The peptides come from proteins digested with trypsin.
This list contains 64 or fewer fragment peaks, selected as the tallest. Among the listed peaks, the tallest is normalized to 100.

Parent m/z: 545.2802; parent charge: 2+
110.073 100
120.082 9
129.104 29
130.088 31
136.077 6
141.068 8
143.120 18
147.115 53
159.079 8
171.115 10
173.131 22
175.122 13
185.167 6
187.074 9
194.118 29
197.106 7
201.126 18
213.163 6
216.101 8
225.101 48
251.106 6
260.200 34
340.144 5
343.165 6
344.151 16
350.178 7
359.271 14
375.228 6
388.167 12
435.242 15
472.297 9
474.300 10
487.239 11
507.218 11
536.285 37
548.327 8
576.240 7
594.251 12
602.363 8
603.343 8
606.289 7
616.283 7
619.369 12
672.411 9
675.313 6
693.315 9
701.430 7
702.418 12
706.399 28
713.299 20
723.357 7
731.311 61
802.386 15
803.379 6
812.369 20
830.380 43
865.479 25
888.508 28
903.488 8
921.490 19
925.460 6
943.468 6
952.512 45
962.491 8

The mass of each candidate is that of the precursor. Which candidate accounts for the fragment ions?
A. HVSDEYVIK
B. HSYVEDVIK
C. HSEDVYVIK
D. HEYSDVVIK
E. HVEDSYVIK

Option: B; peptide: HSYVEDVIK. Matched b and y fragment ions: 7 for A, 14 for B, 9 for C, 7 for D and 7 for E.

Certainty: near certain
Marked peaks:
imm(H): 110.073
y1-H2O: 129.104
y1-NH3: 130.088
imm(Y): 136.077
y1: 147.115
int VI-CO: 185.167
a2: 197.106
int VI: 213.163
b2: 225.101
int SY: 251.106
y2: 260.200
int VED: 344.151
int SYV: 350.178
y3: 359.271
b3: 388.167
y4: 474.300
b4: 487.239
int YVED: 507.218
p-H2O++: 536.285
y5: 603.343
b5: 616.283
y6: 702.418
b6-H2O: 713.299
b6: 731.311
a7: 802.386
b7-H2O: 812.369
b7: 830.380
y7: 865.479
b8-H2O: 925.460
b8: 943.468
y8: 952.512
Likely also present: ADSDVNIDLK, charge 2, m/z 545.28; its peaks: b2 187.074, y3 375.228, y5 602.363, y6 701.430, y8 903.488